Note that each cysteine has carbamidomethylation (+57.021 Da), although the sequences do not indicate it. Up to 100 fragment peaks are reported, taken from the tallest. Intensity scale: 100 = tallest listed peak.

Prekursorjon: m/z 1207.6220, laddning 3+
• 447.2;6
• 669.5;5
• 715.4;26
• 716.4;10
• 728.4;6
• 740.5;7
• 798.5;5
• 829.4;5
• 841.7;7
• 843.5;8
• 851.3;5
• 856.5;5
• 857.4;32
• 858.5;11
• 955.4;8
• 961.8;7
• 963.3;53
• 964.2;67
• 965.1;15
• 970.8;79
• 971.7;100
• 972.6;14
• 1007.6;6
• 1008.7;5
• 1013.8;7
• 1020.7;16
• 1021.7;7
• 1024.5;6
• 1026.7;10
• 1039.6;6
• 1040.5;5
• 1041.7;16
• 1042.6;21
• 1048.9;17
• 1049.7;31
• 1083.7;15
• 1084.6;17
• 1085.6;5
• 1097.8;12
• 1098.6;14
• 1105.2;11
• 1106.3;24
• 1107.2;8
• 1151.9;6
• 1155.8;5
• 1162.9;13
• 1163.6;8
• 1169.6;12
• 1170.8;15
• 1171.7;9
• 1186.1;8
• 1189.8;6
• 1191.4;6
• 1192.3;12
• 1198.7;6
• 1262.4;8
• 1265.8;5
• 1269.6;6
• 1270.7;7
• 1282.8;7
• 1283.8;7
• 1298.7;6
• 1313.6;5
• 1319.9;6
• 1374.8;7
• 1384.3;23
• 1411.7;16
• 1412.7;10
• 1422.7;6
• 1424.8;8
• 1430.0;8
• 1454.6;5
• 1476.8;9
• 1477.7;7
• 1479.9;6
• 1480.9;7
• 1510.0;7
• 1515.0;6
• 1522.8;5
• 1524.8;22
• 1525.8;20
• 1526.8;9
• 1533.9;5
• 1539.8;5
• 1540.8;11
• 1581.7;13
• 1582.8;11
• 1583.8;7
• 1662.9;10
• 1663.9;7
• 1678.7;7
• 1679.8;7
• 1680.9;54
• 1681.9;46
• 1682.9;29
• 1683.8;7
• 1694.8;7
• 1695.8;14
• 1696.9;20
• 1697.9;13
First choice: IIDTLIDAGADALELGIPFSDPLADGPTIQNANLR selected as M+1
Reliability: doubtful
Alternatives: IIDTLIDAGADALELGIPFSDPLADGPTIQN[Deamidated]ANLR [doubtful]; IIDTLIDAGADALELGIPFSDPLADGPTIQNAN[Deamidated]LR [doubtful]
Observed mass: 3619.844 Da (M+1 peak)
Marked peaks under the best match: 669.5 b6, 715.4 y6, 716.4 y6 isotope, 740.5 y14++, 963.3 y18++, 1026.7 y9, 1048.9 y20++, 1083.7 y10, 1098.6 b11, 1105.2 y21++, 1169.6 b12 or y22++, 1198.7 y11, 1269.6 y12, 1282.8 b13, 1283.8 b13 isotope, 1411.7 b14, 1412.7 b14 isotope, 1479.9 y14, 1524.8 b15, 1525.8 b15 isotope, 1581.7 b16, 1582.8 b16 isotope, 1681.9 y16, 1682.9 y16 isotope, 1694.8 b17

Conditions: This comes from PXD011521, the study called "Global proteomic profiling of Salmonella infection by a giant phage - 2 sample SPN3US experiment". The digestion used trypsin. Analysis was carried out on LTQ Orbitrap Velos. Expect fragment mass errors of up to 0.5 m/z.